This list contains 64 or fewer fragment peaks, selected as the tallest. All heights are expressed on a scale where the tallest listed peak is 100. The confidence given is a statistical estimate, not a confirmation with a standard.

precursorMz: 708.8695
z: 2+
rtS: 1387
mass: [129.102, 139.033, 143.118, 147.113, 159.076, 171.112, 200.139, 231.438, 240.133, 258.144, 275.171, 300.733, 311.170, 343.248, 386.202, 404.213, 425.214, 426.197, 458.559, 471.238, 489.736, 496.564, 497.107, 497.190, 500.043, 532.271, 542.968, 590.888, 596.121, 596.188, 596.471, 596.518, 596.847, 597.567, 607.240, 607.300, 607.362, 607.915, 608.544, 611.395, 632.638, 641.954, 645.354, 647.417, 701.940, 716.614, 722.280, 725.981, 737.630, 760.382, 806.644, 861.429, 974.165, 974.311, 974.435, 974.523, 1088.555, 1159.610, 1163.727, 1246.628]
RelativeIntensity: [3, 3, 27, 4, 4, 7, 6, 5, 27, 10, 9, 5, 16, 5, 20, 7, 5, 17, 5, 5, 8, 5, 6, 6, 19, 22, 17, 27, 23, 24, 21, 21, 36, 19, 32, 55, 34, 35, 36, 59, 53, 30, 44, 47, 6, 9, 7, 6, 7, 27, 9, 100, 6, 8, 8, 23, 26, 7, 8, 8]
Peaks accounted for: y_1 at 147.113 | y_2 at 275.171 | y_3 at 404.213 | y_4 at 532.271 | y_5 at 645.354 | y_6 at 760.382 | y_7 at 861.429 | y_9 at 1088.555 | y_11 at 1246.628 | b_2 at 171.112 | b_3 at 258.144 | y_1-H2O at 129.102 | y_3-H2O at 386.202 | b_3-H2O at 240.133 | b_4-H2O at 311.170 | b_5-H2O at 425.214 | b_5-NH3 at 426.197 | a_2 at 143.118
Best match: GISANLTDIQEQK 0.99
Calculated monoisotopic mass: 1415.7256 Da
Observed mass: 1415.724 Da
Residues whose order the peaks leave open: G1-I2, N5-L6

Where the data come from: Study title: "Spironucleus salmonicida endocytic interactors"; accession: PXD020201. Organism of origin: Spironucleus salmonicida. Sample details: extract: native anti-HA co-immunoprecipitation eluate. Enzyme: trypsin. The instrument in this experiment was Orbitrap Fusion Lumos.